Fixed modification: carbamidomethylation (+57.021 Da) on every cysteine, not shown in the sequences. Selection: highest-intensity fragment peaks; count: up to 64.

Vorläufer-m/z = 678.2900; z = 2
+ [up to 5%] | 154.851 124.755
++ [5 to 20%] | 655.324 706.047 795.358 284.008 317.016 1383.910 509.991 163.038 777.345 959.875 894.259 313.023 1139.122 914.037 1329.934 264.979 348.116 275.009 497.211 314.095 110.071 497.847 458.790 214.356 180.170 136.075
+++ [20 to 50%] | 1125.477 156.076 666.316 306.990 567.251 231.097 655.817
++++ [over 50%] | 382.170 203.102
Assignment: TESN(+0.98)QEVANPEH (70%); else TESNQ(+0.98)EVANPEH (20%)
Species: Homo sapiens | Precursor neutral mass: 1354.565 Da
Assignments (top candidate):
  110.071 immonium H
  156.076 y1
  203.102 a2
  231.097 b2
  382.170 y3
  567.251 y5
  666.316 y6
  777.345 y7-H2O
  795.358 y7
  1125.477 y10

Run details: Derived from Homo sapiens. Fragmentation by HCD.